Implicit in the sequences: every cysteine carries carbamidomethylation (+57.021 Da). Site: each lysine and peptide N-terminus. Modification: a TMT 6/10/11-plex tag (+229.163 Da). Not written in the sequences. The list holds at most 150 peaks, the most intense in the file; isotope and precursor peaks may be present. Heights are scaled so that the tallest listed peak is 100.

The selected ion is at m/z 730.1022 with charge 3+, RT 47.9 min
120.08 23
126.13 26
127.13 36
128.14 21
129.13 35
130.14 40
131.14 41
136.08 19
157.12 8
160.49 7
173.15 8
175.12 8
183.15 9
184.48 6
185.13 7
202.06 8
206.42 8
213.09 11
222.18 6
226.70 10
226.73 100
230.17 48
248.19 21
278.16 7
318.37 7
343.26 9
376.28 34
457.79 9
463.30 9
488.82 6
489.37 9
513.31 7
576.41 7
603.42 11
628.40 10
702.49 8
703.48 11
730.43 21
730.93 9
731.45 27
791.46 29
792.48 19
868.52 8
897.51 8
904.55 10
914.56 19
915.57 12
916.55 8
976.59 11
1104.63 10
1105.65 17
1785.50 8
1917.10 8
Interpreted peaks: y1 376.28, y2 489.37, y3 603.42, y4 702.49, y6 914.56, b1 343.26, b4 628.40, b5 791.46, b6 904.55, b8 1104.63, Imm-Y 136.08, intact tag 230.17, tag reporter 126.13, tag reporter 127.13, tag reporter 128.14, tag reporter 129.13, tag reporter 130.14, tag reporter 131.14, b5 isotope 792.48, y6 isotope 915.57
Best hit: LIDGYLAEVAPDVNLK, 99%
PTMs: only the fixed ones
Theoretical neutral mass: 2187.2557 Da
Error: +13.3 ppm
Matched intensity: 51%
Bonds covered: 10 of 15
Observed mass: 2187.285 Da

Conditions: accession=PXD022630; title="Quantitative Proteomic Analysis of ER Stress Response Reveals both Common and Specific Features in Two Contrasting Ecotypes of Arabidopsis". The sample originates from Arabidopsis thaliana. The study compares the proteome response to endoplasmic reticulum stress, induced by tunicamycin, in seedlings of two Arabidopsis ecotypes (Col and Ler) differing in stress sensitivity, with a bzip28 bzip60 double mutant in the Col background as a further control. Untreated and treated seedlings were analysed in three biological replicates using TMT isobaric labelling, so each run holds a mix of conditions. Sample details: material: whole seedlings. Digestion enzyme: trypsin. Peptides were fragmented with HCD and the spectra were recorded on Q Exactive.